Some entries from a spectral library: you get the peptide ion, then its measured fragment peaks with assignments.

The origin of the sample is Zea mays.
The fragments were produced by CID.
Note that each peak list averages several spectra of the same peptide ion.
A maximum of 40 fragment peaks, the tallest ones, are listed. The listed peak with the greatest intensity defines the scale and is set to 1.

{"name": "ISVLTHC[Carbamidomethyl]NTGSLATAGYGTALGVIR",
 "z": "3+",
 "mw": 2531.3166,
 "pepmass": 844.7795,
 "peaks": [[786.472,1.00,"y8"],[1006.554,0.99,"y10"],[949.534,0.39,"y9"],[719.351,0.36,"b14-18^2"],[1077.592,0.34,"y11"],[729.451,0.28,"y7"],[628.404,0.26,"y6"],[576.769,0.26,"b11-18^2"],[754.870,0.25,"b15-18^2"],[1178.637,0.23,"y12"],[677.833,0.23,"b13^2"],[557.368,0.22,"y5"],[728.356,0.22,"b14^2"],[633.309,0.22,"b12-18^2"],[444.286,0.20,"y4"],[792.384,0.19,"b16^2"],[585.774,0.18,"b11^2"],[838.765,0.18,"parent-18^3"],[1170.543,0.17,"b11"],[642.315,0.15,"b12^2"],[783.380,0.12,"b16-18^2"],[628.318,0.12],[1152.532,0.11,"b11-18"],[589.821,0.10,"y12^2"],[619.312,0.09],[763.875,0.09,"b15^2"],[1249.677,0.09,"y13"],[668.827,0.08,"b13-18^2"],[1026.490,0.08,"b9"],[662.808,0.08],[1083.512,0.08,"b10"],[710.346,0.08],[1283.627,0.07,"b12"],[768.464,0.07,"y8-18"],[1354.664,0.07,"b13"]]}
Confidence: 0.99

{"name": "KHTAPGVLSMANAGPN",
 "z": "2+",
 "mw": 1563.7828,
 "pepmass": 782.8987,
 "peaks": [[774.378,1.00,"parent-17^2"],[583.803,0.52],[287.129,0.50,"y3"],[438.238,0.49,"b4"],[1166.602,0.49],[691.378,0.36,"b7"],[553.338,0.35],[1127.533,0.34,"y12"],[773.881,0.34,"parent-18^2"],[1278.649,0.32,"b13"],[804.462,0.31,"b8"],[668.339,0.31,"b14^2"],[1335.667,0.30,"b14"],[639.825,0.28,"b13^2"],[384.180,0.26],[358.165,0.25,"y4"],[1207.612,0.24,"b12"],[604.306,0.24,"b12^2"],[472.206,0.24,"y5"],[230.109,0.24,"y2"],[761.315,0.23,"y8"],[1093.573,0.21,"b11"],[874.395,0.19,"y9"],[891.495,0.18,"b9"],[543.247,0.18,"y6"],[1022.530,0.18,"b10"],[716.860,0.17,"b15^2"],[1147.505,0.14],[420.227,0.14,"b4-18"],[765.868,0.13],[1110.508,0.13,"y12-17"],[659.825,0.12,"b14-17^2"],[927.480,0.12],[674.284,0.12,"y7"],[765.371,0.10],[367.203,0.10,"b3"]]}
Confidence: 0.99